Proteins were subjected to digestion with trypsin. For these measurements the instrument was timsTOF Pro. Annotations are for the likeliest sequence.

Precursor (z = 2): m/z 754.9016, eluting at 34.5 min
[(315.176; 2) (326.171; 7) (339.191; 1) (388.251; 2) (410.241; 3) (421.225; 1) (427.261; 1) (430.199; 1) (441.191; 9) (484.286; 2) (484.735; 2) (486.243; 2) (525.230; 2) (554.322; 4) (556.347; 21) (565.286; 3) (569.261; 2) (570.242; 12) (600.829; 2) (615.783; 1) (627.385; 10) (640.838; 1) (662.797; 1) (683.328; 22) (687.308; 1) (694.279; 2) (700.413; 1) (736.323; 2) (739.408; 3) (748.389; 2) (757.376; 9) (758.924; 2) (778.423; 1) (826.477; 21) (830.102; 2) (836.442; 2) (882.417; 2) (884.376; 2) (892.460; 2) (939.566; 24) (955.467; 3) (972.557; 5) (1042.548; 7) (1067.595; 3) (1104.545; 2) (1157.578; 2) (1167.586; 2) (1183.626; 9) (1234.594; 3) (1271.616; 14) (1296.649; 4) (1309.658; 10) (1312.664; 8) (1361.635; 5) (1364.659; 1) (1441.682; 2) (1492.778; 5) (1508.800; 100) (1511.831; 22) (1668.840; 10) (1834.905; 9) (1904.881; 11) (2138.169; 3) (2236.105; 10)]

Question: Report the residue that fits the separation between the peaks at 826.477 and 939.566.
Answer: Gap 113.089: leucine or isoleucine (L/I), residue mass 113.084.

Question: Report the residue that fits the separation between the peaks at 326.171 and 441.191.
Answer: Observed difference: 115.020. Matching residue: aspartate (D). Residue mass: 115.027.

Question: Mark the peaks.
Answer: 388.251 is y3 +LQK; 556.347 is y5 +PA; 627.385 is y6 +A; 826.477 is y8 +AQ; 939.566 is y9 +L; 1183.626 is y11 +DE; 1312.664 is y12 +E; 326.171 is b3 +PVE; 441.191 is b4 +D; 570.242 is b5 +E; 683.328 is b6 +L; 882.417 is b8 +AQ; 1508.800 is precursor; 410.241 is internal PALQ

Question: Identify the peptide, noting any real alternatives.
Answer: PVEDELAQAPALQK, probability 0.99

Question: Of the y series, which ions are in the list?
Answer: y3, y5, y6, y8, y9, y11 and y12.

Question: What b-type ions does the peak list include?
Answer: b3, b4, b5, b6 and b8.

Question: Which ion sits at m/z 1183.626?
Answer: The ion y11 accounts for m/z 1183.626: the last 11 residues (DELAQAPALQK), charge 1+.